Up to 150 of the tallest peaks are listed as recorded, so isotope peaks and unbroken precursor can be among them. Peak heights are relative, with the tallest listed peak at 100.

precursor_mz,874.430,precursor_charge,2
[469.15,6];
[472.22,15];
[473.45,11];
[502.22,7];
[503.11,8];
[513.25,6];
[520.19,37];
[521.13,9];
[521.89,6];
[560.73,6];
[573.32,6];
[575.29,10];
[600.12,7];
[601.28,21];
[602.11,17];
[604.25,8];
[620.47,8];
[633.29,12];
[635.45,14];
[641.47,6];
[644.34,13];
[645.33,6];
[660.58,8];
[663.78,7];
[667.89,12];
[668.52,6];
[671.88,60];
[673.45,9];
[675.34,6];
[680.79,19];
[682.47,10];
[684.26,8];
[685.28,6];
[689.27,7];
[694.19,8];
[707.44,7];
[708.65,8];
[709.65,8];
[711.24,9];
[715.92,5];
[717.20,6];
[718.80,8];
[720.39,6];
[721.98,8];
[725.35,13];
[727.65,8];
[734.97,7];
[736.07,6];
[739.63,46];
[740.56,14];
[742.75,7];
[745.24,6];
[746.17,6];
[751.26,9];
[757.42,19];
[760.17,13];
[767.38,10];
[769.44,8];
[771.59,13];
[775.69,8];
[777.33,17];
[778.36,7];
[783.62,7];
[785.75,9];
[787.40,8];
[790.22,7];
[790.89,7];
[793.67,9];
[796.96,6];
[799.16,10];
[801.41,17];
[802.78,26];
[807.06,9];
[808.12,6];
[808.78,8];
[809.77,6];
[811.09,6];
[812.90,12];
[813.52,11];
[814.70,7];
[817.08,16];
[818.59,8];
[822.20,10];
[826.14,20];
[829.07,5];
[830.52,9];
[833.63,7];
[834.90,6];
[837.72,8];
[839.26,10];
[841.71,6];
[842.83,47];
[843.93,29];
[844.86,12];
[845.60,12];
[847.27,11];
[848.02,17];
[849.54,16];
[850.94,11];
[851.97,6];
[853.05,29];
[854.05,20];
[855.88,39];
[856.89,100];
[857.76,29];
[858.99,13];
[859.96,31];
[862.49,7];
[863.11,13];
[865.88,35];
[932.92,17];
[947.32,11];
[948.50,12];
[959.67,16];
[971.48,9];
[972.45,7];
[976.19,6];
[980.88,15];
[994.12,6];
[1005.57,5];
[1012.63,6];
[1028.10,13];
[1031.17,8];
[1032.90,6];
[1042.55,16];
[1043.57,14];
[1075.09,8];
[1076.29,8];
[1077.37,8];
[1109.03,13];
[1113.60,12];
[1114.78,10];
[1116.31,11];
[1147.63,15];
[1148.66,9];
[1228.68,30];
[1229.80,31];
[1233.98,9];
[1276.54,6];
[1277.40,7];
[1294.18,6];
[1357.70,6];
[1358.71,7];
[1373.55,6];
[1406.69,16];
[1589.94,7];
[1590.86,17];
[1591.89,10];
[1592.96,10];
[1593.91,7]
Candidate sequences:
1. (tmt)-LEEAEK(ac)AADESER 0.99
Modified residues: a TMT 6/10/11-plex tag on the N-terminus and acetylation on K6 | Calculated monoisotopic mass: 1746.8475 Da | Explained intensity: 17% | Bond coverage: 8 of 12 | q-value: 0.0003 | Observed mass: 1746.845 Da
Fragment assignments: 520.19: y4, 865.88: parent-H2O(2+), 1228.68: b9, 601.28: b3, 777.33: y7, 801.41: b5, 1042.55: b7, 1147.63: y10, 472.22: b2, 644.34: a4, 1113.60: b8, 947.32: y8, 1114.78: b8 13C, 971.48: b6, 521.13: y4 13C, 1148.66: y10 13C, 972.45: b6 13C, 689.27: y6-NH3, 502.22: y4-H2O, 778.36: y7 13C, 573.32: a3, 1357.70: b10, 1276.54: y11

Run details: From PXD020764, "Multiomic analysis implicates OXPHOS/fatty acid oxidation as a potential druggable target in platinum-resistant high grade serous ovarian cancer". Sample from Homo sapiens. The sample: material: cells; health: high grade serous ovarian cancer; extract: acetyl-lysine peptide enrichment (acetylome); multiplexed conditions: cell line pairs (platinum-sensitive and resistant), carboplatin 8 h, 24 h or vehicle, plus bridge channel. Proteolytic enzyme: trypsin. The spectra come from Orbitrap Fusion, and fragmentation was by CID. MS2 resolution: low (0.5 m/z tolerance).